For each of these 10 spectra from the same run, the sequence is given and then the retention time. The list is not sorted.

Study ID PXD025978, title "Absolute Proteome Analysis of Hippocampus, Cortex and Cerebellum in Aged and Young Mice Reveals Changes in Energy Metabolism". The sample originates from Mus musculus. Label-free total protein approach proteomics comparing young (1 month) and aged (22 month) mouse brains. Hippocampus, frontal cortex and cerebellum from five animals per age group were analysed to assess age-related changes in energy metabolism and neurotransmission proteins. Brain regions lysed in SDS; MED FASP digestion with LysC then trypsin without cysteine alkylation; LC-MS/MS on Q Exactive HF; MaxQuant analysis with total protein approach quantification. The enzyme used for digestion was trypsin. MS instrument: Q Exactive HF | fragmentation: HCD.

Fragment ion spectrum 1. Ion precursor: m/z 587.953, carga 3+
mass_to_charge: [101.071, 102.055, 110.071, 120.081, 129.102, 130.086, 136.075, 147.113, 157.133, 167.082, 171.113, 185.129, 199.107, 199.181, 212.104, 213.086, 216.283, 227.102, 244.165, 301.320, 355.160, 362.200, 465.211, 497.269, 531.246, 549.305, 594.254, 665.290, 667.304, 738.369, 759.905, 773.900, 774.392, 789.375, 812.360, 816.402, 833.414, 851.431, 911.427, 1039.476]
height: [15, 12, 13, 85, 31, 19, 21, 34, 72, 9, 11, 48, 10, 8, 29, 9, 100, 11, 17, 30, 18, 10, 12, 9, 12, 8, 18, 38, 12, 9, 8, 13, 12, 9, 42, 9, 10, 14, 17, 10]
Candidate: AITPNPEQVFAECSQK
Match confidence: 99%
Fragment ions:
mz,ion
101.071,immonium Q
102.055,immonium E
120.081,immonium F
129.102,y1-H2O
130.086,y1-NH3
147.113,y1
157.133,a2
171.113,int. TP-CO
185.129,b2
199.107,int. TP
212.104,int. PN
227.102,int. PE
355.160,int. PEQ
362.200,y3
465.211,y4
497.269,b5
594.254,y5
665.290,y6
789.375,y14^2
812.360,y7
833.414,b8-H2O
851.431,b8
911.427,y8
1039.476,y9
Elution time: 88.4 minutes

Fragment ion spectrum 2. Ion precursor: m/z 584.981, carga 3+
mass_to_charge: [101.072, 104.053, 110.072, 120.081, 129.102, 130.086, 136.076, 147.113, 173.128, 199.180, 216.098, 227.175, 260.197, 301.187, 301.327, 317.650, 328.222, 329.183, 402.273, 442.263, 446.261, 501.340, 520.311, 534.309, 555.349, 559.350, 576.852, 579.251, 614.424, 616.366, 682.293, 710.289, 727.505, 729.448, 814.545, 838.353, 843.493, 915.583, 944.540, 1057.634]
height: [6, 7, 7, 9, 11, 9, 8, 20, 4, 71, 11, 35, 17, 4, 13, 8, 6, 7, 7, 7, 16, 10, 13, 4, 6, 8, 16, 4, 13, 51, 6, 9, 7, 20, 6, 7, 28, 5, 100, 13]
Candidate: GDRYSMQTSLIVAALK
Match confidence: 99%
Fragment ions:
mz,ion
101.072,immonium Q
104.053,immonium M
129.102,y1-H2O
130.086,y1-NH3
136.076,immonium Y
147.113,y1
260.197,y2
402.273,y4
501.340,y5
579.251,b5
614.424,y6
682.293,a6
710.289,b6
727.505,y7
814.545,y8
838.353,b7
915.583,y9
Another precursor seems to contribute: LLTNLGLGEIK/2 at m/z 585.86, with b2 227.175, b3 328.222, b4 442.263, y4 446.261, b5 555.349, y6 616.366, y7 729.448, y8 843.493, y9 944.540
Elution time: 86.2 minutes

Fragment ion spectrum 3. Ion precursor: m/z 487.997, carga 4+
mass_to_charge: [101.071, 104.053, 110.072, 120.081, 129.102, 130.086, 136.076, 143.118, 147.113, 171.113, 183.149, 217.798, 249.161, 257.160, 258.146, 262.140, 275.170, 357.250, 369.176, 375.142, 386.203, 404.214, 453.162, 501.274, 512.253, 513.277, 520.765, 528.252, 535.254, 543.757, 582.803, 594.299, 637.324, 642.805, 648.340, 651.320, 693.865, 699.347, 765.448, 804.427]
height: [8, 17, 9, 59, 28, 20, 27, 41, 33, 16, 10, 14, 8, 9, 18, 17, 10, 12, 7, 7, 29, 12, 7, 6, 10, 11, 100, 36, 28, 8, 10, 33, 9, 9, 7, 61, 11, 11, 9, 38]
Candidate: NRAADLRQDFNLMEQK
Match confidence: 99%
Fragment ions:
mz,ion
101.071,immonium Q
104.053,immonium M
120.081,immonium F
129.102,y1-H2O
130.086,y1-NH3
147.113,y1
257.160,y2-H2O
258.146,y2-NH3
275.170,y2
386.203,y3-H2O
404.214,y3
512.253,b9-NH3^2
513.277,int. DLRQ
520.765,b9^2
528.252,b5
535.254,y4
594.299,b10^2
642.805,b11-NH3^2
648.340,y5
651.320,b11^2
699.347,b12-NH3^2
Elution time: 59.5 minutes

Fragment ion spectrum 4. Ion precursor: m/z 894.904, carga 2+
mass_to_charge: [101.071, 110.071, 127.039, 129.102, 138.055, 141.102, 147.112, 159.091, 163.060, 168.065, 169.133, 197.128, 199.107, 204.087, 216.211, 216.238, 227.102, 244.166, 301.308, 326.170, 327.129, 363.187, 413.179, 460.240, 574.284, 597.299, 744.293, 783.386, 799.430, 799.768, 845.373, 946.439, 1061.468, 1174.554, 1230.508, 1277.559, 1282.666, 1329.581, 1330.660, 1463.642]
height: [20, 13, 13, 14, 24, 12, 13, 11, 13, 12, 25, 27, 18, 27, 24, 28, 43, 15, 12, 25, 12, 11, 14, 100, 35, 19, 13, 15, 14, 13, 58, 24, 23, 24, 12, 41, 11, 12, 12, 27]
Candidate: VPEWCLDYWHPSEK
Match confidence: 99%
Fragment ions:
mz,ion
110.071,immonium H
129.102,y1-H2O
147.112,y1
159.091,immonium W
169.133,a2
197.128,b2
199.107,int. PE-CO
227.102,int. PE
326.170,b3
363.187,y3
413.179,int. PEW
460.240,y4
597.299,y5
783.386,y6
845.373,y13^2
946.439,y7
1061.468,y8
1174.554,y9
1277.559,y10
1329.581,b10
1463.642,y11
Elution time: 88.1 minutes

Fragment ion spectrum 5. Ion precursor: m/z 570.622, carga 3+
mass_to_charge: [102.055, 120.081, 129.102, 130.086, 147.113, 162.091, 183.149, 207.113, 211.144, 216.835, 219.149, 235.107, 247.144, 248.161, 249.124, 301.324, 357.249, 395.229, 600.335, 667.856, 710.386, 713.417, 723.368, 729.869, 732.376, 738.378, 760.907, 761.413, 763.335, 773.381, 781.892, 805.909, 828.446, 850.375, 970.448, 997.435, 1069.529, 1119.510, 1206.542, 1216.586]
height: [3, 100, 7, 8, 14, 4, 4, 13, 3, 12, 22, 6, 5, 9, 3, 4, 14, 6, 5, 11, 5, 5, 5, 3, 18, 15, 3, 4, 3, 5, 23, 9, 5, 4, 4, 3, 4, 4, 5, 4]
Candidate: FSFRSQEDLNEPIK
Match confidence: 99%
Fragment ions:
mz,ion
102.055,immonium E
120.081,immonium F
129.102,y1-H2O
130.086,y1-NH3
147.113,y1
183.149,int. PI-CO
207.113,a2
211.144,int. PI
235.107,b2
357.249,y3
600.335,y5
713.417,y6
729.869,y12-NH3^2
738.378,y12^2
781.892,y13^2
828.446,y7
997.435,b8
1206.542,b10-H2O
Elution time: 60.7 minutes

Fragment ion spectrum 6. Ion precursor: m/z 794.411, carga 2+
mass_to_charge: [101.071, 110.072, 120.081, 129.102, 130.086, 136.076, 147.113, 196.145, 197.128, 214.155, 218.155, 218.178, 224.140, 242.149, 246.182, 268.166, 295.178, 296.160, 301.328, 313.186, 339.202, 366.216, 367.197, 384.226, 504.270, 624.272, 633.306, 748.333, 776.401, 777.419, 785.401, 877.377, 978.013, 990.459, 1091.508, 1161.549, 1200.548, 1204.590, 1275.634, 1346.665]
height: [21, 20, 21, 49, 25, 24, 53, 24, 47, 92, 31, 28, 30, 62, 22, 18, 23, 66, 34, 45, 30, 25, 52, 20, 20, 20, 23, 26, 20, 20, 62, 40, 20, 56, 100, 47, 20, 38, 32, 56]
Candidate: QLAALTLEDEEEVK
Match confidence: 99%
Fragment ions:
mz,ion
101.071,a1
129.102,y1-H2O
130.086,y1-NH3
147.113,y1
214.155,a2
224.140,b2-H2O
242.149,b2
246.182,y2
295.178,b3-H2O
296.160,b3-NH3
313.186,b3
366.216,b4-H2O
367.197,b4-NH3
384.226,b4
504.270,y4
633.306,y5
748.333,y6
785.401,prec-H2O^2
877.377,y7
990.459,y8
1091.508,y9
1204.590,y10
1275.634,y11
1346.665,y12
Elution time: 74.2 minutes

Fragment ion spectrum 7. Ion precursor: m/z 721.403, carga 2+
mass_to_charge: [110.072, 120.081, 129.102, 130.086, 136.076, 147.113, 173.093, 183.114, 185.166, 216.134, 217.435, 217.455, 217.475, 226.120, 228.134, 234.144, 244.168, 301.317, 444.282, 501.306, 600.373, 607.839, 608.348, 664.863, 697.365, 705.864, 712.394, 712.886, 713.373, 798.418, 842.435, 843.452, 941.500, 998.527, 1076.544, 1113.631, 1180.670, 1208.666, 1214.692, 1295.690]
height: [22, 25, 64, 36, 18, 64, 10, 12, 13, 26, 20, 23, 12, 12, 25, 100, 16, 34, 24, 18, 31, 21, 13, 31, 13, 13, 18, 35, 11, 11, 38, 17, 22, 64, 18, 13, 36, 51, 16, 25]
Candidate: LNTEIRDVGPLSK
Match confidence: 98%
Fragment ions:
mz,ion
129.102,y1-H2O
130.086,y1-NH3
147.113,y1
216.134,y2-H2O
228.134,b2
234.144,y2
444.282,y4
501.306,y5
600.373,y6
607.839,y11^2
664.863,y12^2
712.394,prec-H2O^2
712.886,prec-NH3^2
842.435,b7
941.500,b8
998.527,b9
1113.631,y10
1180.670,a11
1208.666,b11
1214.692,y11
1295.690,b12
Elution time: 53.5 minutes

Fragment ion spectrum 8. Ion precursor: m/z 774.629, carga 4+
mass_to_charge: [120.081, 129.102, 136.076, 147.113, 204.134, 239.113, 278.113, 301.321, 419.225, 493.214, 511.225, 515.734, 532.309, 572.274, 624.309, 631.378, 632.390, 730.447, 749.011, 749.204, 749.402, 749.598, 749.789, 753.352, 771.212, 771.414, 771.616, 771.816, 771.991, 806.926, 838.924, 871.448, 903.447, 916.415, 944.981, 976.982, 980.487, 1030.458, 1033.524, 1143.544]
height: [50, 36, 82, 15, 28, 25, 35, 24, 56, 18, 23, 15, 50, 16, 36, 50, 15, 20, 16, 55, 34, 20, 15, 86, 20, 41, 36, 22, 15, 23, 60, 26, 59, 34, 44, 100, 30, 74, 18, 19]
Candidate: THNSALEYNIFEGM(+15.99)ECRGSPLVVISQGK
Match confidence: 99%
Fragment ions:
mz,ion
120.081,immonium F
129.102,y1-H2O
136.076,immonium Y
147.113,y1
204.134,y2
239.113,b2
278.113,int. YN
419.225,y4
493.214,b5-H2O
511.225,b5
515.734,b9^2
532.309,y5
572.274,b10^2
624.309,b6
631.378,y6
730.447,y7
753.352,b7
806.926,y16-CH4SO^2
838.924,y16^2
871.448,y17-CH4SO^2
903.447,y17^2
916.415,b8
944.981,y18-CH4SO^2
976.982,y18^2
1030.458,b9
1033.524,y19^2
1143.544,b10
Elution time: 91.1 minutes

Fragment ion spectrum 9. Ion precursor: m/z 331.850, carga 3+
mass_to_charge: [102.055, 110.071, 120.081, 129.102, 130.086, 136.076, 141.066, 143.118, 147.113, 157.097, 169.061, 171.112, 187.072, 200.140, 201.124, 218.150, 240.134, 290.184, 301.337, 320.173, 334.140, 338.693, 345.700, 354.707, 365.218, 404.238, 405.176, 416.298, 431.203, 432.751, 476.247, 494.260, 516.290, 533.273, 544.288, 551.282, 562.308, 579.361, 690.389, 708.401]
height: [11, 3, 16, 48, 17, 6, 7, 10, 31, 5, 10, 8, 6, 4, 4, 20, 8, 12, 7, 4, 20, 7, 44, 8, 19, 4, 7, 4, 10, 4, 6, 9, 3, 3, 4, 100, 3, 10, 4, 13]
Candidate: EGVEYRIK
Match confidence: 99%
Fragment ions:
mz,ion
102.055,a1
129.102,y1-H2O
130.086,y1-NH3
136.076,immonium Y
147.113,y1
169.061,b2-H2O
187.072,b2
200.140,y3-NH3^2
290.184,y4^2
345.700,y5-H2O^2
354.707,y5^2
404.238,y6^2
416.298,y3
432.751,y7^2
579.361,y4
690.389,y5-H2O
708.401,y5
Elution time: 29.5 minutes

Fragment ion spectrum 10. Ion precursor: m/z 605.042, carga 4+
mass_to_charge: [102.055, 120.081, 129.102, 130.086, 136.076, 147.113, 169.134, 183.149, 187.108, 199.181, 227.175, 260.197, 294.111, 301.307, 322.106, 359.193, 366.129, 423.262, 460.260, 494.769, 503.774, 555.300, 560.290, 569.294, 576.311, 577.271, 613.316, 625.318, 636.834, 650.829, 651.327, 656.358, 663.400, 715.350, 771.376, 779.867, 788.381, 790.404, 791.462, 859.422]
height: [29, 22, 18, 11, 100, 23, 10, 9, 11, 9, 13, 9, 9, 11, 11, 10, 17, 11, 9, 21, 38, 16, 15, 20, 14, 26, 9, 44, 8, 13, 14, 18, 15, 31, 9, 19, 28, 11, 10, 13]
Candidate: DVAIRHVQSMYEEAYSDYLK
Match confidence: 99%
Fragment ions:
mz,ion
102.055,immonium E
129.102,y1-H2O
130.086,y1-NH3
136.076,immonium Y
147.113,y1
187.108,a2
260.197,y2
366.129,int. YSD
423.262,y3
460.260,b8^2
494.769,b9-H2O^2
503.774,b9^2
560.290,b10-H2O^2
569.294,b10^2
625.318,y5
650.829,b11^2
651.327,b11^2 13C
715.350,b12^2
779.867,b13^2
788.381,y6
791.462,b7
859.422,y7
Elution time: 83.9 minutes